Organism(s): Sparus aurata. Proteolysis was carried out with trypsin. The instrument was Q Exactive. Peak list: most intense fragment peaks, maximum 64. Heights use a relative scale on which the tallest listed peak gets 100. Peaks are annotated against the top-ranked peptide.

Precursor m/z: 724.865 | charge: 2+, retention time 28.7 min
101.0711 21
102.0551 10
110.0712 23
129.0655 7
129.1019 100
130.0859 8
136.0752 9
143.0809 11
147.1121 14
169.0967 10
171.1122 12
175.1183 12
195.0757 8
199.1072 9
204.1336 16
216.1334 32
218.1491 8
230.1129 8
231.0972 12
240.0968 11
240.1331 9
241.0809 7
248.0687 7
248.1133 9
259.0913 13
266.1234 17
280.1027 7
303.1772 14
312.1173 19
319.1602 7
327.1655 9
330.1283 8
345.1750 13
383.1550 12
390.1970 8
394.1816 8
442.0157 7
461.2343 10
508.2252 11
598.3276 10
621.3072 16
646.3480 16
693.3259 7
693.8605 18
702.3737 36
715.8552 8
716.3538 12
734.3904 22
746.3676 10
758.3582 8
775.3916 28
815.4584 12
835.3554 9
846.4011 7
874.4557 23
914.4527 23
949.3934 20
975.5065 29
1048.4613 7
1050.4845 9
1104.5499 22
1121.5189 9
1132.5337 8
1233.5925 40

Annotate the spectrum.
m/z 175.1183: y1
m/z 303.1772: y2
m/z 646.3480: y5
m/z 775.3916: y6
m/z 874.4557: y7
m/z 975.5065: y8
m/z 1104.5499: y9
m/z 1233.5925: y10
m/z 216.1334: b2
m/z 345.1750: b3
m/z 758.3582: y6-NH3
m/z 199.1072: b2-NH3
m/z 327.1655: b3-H2O
m/z 715.8552: parent-H2O++
m/z 716.3538: parent-NH3++
m/z 101.0711: imm. Q
m/z 102.0551: imm. E

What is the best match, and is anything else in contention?
SKEETVETLEQR (firm, 99%)